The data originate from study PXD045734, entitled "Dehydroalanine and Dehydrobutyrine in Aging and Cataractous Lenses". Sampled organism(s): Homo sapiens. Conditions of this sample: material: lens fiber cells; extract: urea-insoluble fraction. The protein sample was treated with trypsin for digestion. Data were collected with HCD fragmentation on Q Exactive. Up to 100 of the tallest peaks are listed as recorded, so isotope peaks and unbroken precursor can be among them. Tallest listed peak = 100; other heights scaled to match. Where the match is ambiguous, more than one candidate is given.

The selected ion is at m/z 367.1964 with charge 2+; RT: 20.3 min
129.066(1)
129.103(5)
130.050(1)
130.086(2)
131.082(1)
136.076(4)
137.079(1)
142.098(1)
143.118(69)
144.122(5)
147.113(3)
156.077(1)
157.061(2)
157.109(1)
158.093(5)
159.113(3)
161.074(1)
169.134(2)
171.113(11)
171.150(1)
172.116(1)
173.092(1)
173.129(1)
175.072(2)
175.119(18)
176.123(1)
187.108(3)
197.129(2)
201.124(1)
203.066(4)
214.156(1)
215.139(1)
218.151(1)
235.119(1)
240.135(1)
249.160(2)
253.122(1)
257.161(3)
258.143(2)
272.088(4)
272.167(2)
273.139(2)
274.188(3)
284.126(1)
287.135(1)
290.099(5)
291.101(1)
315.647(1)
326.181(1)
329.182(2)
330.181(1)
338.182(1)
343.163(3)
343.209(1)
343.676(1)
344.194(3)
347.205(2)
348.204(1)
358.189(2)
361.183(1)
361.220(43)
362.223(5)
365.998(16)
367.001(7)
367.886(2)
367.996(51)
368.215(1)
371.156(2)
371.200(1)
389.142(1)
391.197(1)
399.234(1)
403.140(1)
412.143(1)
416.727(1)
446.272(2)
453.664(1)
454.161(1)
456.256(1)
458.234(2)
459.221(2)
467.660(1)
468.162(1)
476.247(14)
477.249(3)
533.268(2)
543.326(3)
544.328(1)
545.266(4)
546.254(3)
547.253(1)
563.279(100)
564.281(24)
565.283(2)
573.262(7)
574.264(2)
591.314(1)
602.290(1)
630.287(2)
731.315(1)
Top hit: GLSDSVR [high, 99%]
Modifications: none
Error: +2.2 ppm
Share of listed intensity explained: 68%
Source protein: Gamma-crystallin D (CRYGD, P07320)
Residues: 71-77
Precursor neutral mass: 732.378 Da
Specificity: one end was not made by the enzyme
Residues the ladder does not order: G1-L2
Annotation:
  175.119 y1
  274.188 y2
  361.220 y3
  476.247 y4
  563.279 y5
  171.113 b2
  258.143 b3
  157.109 y1-18
  158.093 y1-17
  257.161 y2-17
  343.209 y3-18
  344.194 y3-17
  458.234 y4-18
  459.221 y4-17
  545.266 y5-18
  546.254 y5-17
  273.139 y5-18^2
  240.135 b3-18
  143.118 a2
  358.189 precursor-18^2
  159.113 internal-SV-28
  173.129 internal-LS-28
  175.072 internal-SD-28
  187.108 internal-SV
  201.124 internal-LS
  203.066 internal-SD
  272.088 internal-SDS-18
  290.099 internal-SDS
  144.122 a2 iso1
  172.116 b2 iso1
  176.123 y1 iso1
  291.101 internal-SDS iso1
  362.223 y3 iso1
  477.249 y4 iso1
  547.253 y5-17 iso1
  564.281 y5 iso1
  565.283 y5 iso2